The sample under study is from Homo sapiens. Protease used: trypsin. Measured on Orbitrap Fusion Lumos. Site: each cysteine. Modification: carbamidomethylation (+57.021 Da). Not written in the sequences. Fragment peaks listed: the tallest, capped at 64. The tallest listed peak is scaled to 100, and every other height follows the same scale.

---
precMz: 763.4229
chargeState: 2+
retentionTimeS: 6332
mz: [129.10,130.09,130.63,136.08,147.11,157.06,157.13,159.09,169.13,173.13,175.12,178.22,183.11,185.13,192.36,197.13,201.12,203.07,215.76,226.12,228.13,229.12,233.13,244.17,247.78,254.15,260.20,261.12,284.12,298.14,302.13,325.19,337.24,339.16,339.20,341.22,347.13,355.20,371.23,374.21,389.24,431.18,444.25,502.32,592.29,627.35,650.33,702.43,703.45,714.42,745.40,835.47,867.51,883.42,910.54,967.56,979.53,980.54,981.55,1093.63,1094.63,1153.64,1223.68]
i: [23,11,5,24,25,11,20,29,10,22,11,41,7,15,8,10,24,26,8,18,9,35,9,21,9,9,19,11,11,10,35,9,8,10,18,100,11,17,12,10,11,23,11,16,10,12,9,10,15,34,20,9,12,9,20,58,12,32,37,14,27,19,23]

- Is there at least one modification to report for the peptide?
  No, none to report.

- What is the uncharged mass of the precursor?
  1524.831 Da. Working: subtract the proton mass 1.00728 from the m/z, then multiply by 2.

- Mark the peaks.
    147.11 y1 +K
  244.17 y2 +P
  341.22 y3 +P
  714.42 y6 +PYL
  910.54 y8 +PV
  967.56 y9 +G
  1153.64 y10 +W
  185.13 b2 +AL
  129.10 y1-H2O
  130.09 y1-NH3
  254.15 b3-H2O
  355.20 b4-H2O
  157.13 a2
  136.08 immonium Y
  159.09 immonium W

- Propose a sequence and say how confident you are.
  * ALSTWGPVPYLPPK 99%
Likely also present: SDVEINYSLIEIK, 2+, precursor 761.90. Ions: b2 203.07, y2 260.20, b3 302.13, y3 389.24, b4 431.18, y4 502.32, y6 702.43